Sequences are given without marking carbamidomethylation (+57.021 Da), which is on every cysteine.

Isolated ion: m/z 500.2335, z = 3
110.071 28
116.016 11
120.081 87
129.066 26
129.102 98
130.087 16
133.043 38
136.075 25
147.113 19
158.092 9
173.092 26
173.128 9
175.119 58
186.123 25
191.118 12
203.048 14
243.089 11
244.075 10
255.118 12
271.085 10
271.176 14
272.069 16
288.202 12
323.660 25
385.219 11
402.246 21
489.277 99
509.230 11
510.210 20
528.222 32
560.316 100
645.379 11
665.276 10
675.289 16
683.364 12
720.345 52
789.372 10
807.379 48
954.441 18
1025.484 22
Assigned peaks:
y1 +R 175.12
y2 +L 288.20
y3 +N 402.25
y4 +S 489.28
y5 +A 560.32
y6 +C 720.35
y7 +S 807.38
y8 +F 954.44
y9 +A 1025.48
y1-NH3 158.09
y2-NH3 271.18
y3-NH3 385.22
y7-H2O 789.37
b2-H2O 271.09
b2-NH3 272.07
b5-NH3 528.22
b6-NH3 675.29
int. GK 186.12
imm. F 120.08
imm. C(cam) 133.04
Plausible peptides:
  QCGKAFSCASNLR | very high
Chemical formula: C60H99N21O20S2
Theoretical neutral mass: 1497.6817 Da
Intensity explained: 63%
Precursor neutral mass: 1497.679 Da
Order not shown by the fragments: Q1-K4

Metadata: Experimental condition: run type: standard. The technique used to fragment the peptides was HCD. Material: synthetic peptides.